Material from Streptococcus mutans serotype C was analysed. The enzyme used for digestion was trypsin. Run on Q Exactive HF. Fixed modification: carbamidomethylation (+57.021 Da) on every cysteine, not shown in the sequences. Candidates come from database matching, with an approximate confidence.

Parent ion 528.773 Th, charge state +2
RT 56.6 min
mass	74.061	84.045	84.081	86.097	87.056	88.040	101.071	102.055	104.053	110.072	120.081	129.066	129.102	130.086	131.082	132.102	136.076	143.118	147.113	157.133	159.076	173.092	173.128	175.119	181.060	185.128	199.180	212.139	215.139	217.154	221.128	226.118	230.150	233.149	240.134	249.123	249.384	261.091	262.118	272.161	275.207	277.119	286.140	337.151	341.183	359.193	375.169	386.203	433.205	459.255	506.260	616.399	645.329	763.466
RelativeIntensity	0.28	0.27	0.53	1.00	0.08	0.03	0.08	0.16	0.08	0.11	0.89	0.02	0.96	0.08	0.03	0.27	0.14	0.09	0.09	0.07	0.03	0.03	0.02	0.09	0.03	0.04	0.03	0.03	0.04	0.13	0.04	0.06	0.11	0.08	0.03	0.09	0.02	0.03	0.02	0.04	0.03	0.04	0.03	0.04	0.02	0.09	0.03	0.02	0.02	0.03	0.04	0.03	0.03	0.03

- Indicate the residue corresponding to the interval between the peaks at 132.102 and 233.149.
  With a residue mass of 101.048, threonine (T) matches the gap of 101.047.

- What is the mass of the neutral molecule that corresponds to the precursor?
  The value is 1055.531 Da, the product of (m/z − 1.00728) and 2.

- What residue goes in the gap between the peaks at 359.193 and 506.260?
  gap=147.067; residue=phenylalanine (F); residue mass=147.068

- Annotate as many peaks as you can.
  immonium L/I 86.097 | immonium F 120.081 | immonium K-NH3 84.081 | a1 74.061 | y1 132.102 | immonium E-H2O 84.045 | immonium E 102.055 | b2 230.150 | internal EF-CO 249.123 | b3 359.193 | y2 233.149 | immonium N 87.056 | internal EF 277.119 | y3-H2O 272.161 | y2-H2O 215.139 | b4 506.260 | internal GT 159.076 | b2-H2O 212.139 | internal GT-CO 131.082 | y4-H2O 386.203 | b3-H2O 341.183 | internal FN 262.118

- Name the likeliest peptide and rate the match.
  1. TKEFFNGTL (99%)

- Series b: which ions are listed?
  b2, b3 and b4.